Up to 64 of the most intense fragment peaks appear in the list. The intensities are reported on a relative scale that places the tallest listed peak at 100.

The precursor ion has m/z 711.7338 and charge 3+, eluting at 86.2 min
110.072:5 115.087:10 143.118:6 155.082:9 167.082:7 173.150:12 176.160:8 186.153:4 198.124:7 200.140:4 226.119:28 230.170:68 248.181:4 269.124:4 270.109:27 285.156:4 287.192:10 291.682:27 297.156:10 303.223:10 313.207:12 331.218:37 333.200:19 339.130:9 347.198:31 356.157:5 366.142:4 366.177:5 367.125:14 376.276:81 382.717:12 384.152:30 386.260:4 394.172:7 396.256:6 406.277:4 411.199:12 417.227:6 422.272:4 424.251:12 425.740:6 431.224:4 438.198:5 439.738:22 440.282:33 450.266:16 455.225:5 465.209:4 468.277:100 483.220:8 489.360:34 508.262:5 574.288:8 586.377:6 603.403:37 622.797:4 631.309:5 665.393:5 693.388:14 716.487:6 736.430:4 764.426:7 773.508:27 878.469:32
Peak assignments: y1 376.276; y2 489.360; y3 603.403; y4 716.487; y5 773.508; b1 331.218; b2 468.277; b4 693.388; b4^2 347.198; b5 764.426; b5^2 382.717; b6 878.469; b6^2 439.738; b9^2 574.288; b10^2 631.309; y3-17 586.377; b2-18 450.266; b6-17^2 431.224; b8-17^2 508.262; b10-17^2 622.797; a1 303.223; a2 440.282; a4 665.393; a5 736.430; internal PG 155.082; internal PQ-28 198.124; internal PQ 226.119; internal NPG 269.124; internal PGD 270.109; internal GLN 285.156; internal PQA 297.156; internal NPGD 384.152; internal PQAN 411.199; internal PGDNV 483.220; imm(H) 110.072; cleaved tag 230.170
Proposed peptides:
* [TMT6plex]-THPQANPGDNVGLNIK[TMT6plex]: 99%
PTMs: a TMT 6/10/11-plex tag on the N-terminus and a TMT 6/10/11-plex tag on K16 | Mass error: +2.4 ppm | Cleavages seen: 12 of 15 | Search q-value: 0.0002 | Observed mass: 2132.180 Da | Order not shown by the fragments: P3-Q4, P7-D9

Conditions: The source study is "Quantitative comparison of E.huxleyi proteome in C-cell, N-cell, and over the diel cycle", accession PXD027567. The sample was taken from Emiliania huxleyi. Protein cleavage by trypsin. Fragmentation was carried out by HCD, with Q Exactive HF as the instrument.